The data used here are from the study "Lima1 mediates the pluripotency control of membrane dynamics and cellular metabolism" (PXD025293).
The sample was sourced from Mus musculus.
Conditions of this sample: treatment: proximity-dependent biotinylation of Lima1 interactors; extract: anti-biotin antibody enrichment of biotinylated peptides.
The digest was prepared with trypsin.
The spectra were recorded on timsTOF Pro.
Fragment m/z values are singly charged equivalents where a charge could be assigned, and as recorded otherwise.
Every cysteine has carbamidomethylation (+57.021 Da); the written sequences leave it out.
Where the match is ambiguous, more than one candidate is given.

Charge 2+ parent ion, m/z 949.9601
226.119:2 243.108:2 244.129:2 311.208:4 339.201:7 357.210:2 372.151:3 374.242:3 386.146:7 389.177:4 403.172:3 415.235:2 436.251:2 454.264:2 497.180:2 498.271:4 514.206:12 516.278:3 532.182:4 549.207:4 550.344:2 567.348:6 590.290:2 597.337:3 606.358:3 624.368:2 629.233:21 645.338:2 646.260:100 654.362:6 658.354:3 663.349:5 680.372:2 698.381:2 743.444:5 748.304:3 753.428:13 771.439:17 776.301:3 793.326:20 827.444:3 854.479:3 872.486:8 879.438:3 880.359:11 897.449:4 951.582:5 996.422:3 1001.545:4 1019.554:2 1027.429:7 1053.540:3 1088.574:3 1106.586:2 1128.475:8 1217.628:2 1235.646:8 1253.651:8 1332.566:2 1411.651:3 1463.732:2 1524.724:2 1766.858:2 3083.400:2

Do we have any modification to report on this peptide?
Nope.

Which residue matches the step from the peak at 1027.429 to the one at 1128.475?
The gap is 101.046, which matches threonine (T), residue mass 101.048.

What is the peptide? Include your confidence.
GVSLPLGFTFSFPCQQN
Posterior probability: 99%

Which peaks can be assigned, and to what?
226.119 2 b3-H2O
243.108 2 y2-H2O
244.129 2 b3
311.208 4 ?
339.201 7 b4-H2O
357.210 2 b4
372.151 3 y3-NH3
374.242 3 ?
386.146 7 internal PCQ
389.177 4 y3
403.172 3 ?
415.235 2 internal PLGF
436.251 2 b5-H2O
454.264 2 b5
497.180 2 ?
498.271 4 ?
514.206 12 internal PCQQ
516.278 3 internal PLGFT
532.182 4 y4-NH3
549.207 4 y4
550.344 2 ?
567.348 6 b6
590.290 2 ?
597.337 3 ?
606.358 3 b7-H2O
624.368 2 b7
629.233 21 y5-NH3
645.338 2 ?
646.260 100 y5
654.362 6 ?
658.354 3 ?
663.349 5 internal PLGFTF
680.372 2 ?
698.381 2 ?
743.444 5 a8
748.304 3 ?
753.428 13 b8-H2O
771.439 17 b8
776.301 3 y6-NH3
793.326 20 y6
827.444 3 ?
854.479 3 b9-H2O
872.486 8 b9
879.438 3 ?
880.359 11 y7
897.449 4 ?
951.582 5 ?
996.422 3 ?
1001.545 4 b10-H2O
1019.554 2 b10
1027.429 7 y8
1053.540 3 ?
1088.574 3 b11-H2O
1106.586 2 b11
1128.475 8 y9
1217.628 2 ?
1235.646 8 b12-H2O
1253.651 8 b12
1332.566 2 y11
1411.651 3 ?
1463.732 2 ?
1524.724 2 ?
1766.858 2 b16
3083.400 2 ?

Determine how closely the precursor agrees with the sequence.
Against the calculated m/z of 949.9589, the error is +1.3 ppm.